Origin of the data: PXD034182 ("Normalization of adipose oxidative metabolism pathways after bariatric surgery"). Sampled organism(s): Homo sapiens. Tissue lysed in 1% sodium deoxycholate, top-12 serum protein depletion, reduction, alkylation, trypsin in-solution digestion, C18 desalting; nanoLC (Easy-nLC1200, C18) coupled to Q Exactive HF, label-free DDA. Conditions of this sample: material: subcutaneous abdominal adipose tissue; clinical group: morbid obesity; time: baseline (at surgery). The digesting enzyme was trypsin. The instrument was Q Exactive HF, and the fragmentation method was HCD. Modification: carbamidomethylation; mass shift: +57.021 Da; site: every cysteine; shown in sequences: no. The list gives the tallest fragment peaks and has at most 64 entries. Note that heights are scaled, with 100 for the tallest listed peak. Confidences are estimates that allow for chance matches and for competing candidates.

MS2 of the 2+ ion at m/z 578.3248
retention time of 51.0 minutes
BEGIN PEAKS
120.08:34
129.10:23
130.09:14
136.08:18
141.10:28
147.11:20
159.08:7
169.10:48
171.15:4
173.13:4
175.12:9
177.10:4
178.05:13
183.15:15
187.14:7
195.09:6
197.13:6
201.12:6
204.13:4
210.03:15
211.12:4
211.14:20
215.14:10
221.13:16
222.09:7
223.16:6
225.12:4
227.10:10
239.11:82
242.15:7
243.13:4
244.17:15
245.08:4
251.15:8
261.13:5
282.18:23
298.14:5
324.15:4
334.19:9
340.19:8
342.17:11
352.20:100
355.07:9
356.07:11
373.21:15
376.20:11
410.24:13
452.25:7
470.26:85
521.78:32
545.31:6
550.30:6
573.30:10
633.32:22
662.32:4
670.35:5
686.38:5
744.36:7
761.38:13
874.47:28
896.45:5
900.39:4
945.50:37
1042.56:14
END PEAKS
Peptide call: IPALQYPPEK 0.99
Chemical formula: C55H86N12O15
Calculated mass: 1154.6336 Da
Mass error: +1.3 ppm
Bonds covered: 8 of 9
Source protein: Perilipin-1 (PLIN1, O60240)
Location: 102-111
Species: Homo sapiens
Measured neutral mass: 1154.635 Da
What each peak is: 129.10 y1-H2O, 130.09 y1-NH3, 136.08 imm Y, 147.11 y1, 183.15 a2, 211.14 b2, 282.18 b3, 324.15 int PPE, 373.21 y3, 410.24 int PALQ, 452.25 y4-H2O, 470.26 y4, 521.78 y9++, 573.30 int PALQY, 633.32 y5, 670.35 int PALQYP, 686.38 b6, 744.36 y6-NH3, 761.38 y6, 874.47 y7, 945.50 y8, 1042.56 y9